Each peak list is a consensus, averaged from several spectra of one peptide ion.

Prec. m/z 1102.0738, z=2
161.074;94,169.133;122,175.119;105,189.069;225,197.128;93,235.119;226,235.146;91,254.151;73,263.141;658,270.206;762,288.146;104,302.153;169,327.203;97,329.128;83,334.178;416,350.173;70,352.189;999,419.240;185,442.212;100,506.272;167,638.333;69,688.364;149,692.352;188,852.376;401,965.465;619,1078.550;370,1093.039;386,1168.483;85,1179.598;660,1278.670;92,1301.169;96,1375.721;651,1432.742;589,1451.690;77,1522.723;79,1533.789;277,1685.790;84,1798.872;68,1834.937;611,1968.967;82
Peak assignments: 175.119 (y1 +R) | 419.240 (y3 +FP) | 506.272 (y4 +S) | 692.352 (y5 +W) | 852.376 (y6 +C(cam)) | 965.465 (y7 +L) | 1078.550 (y8 +I) | 1179.598 (y9 +T) | 1278.670 (y10 +V) | 1375.721 (y11 +P) | 688.364 (y11²⁺) | 1432.742 (y12 +G) | 1533.789 (y13 +T) | 1834.937 (y16 +GML) | 197.128 (b2 +PV) | 352.189 (b3-NH3) | 169.133 (a2) | 161.074 (int. GM-CO) | 189.069 (int. GM) | 254.151 (int. GPV) | 302.153 (int. GML)
Putative IDs:
1. PVK(co2)GMLTGPVTILC(cam)WSFPR [very high, 99%]
Chemical formula: C101H159N25O26S2
Monoisotopic mass: 2202.1330 Da
Cleavages seen: 14 of 18
Protein match: 5-methyltetrahydropteroyltriglutamate--homocysteine methyltransferase (metE, P25665)
Protein positions: 547-565
Taxon: Escherichia coli
Stretches of unproven order: P1-V2, G4-L6, F17-P18

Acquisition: The sample was sourced from Escherichia coli. Precursor fragmentation: HCD.